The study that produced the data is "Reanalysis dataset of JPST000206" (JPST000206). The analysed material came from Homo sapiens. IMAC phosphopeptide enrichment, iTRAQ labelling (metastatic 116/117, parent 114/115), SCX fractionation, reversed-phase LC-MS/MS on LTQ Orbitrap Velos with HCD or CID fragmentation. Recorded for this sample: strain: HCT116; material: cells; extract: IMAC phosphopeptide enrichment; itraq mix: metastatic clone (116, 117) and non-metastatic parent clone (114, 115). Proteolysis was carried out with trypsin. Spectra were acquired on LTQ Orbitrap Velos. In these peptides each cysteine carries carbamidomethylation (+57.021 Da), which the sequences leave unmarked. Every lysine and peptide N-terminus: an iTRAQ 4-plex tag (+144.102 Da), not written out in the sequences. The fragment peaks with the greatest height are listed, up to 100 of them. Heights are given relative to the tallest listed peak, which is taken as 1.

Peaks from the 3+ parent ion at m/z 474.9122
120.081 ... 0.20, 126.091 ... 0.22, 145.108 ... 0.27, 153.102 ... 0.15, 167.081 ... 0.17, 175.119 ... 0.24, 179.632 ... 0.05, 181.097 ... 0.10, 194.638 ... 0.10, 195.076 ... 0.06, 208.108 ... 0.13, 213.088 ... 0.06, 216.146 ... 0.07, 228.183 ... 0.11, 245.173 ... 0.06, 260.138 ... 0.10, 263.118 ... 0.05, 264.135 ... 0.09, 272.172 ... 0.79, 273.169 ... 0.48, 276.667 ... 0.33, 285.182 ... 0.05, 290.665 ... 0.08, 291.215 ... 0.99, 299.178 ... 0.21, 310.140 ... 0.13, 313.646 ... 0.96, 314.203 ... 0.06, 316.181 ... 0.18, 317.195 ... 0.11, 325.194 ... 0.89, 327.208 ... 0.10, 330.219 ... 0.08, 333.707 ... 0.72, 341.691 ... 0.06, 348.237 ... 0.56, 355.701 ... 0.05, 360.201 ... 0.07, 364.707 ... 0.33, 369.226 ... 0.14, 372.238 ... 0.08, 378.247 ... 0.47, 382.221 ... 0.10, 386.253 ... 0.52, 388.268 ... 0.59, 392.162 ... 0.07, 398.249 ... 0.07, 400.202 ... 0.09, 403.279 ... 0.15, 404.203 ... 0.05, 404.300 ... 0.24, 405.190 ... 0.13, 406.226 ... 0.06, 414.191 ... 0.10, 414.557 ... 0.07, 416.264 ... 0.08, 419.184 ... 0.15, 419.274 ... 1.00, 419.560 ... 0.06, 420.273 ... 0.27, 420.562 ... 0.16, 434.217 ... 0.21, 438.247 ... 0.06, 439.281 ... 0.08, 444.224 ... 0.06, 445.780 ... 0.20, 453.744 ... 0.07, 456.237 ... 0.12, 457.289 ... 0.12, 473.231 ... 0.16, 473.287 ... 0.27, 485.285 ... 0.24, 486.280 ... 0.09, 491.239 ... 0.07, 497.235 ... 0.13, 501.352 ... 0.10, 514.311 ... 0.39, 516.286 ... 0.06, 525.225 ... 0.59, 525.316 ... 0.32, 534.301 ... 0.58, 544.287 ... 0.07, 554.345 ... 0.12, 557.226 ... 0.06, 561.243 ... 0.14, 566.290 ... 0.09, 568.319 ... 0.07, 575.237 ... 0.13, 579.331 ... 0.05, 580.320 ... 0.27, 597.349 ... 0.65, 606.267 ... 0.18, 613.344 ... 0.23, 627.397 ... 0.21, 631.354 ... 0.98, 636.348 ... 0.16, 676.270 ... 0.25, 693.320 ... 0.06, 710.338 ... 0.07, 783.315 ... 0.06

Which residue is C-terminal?
That is lysine (K).

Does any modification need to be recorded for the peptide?
Yes, the peptide is modified: phosphorylation on T4.

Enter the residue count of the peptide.
It has 10 residues.

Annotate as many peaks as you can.
291.215 (y1), 348.237 (y2), 419.274 (y3), 534.301 (y4), 631.354 (y5), 316.181 (y5^2), 364.707 (y6^2), 273.169 (b1), 386.253 (b2), 514.311 (b3), 516.286 (y4-H2O), 613.344 (y5-H2O), 355.701 (y6-H2O^2), 406.226 (y7-H3PO4^2), 369.226 (b2-NH3), 597.349 (b4-H3PO4), 245.173 (a1), 310.140 (internal-PPD), 145.108 (whole tag)

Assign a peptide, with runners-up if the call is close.
QIQT[+79.9663]PPDAGK (99%)

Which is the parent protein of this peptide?
Transcription initiation factor TFIID subunit 3 (TAF3, Q5VWG9), residues 361 to 370.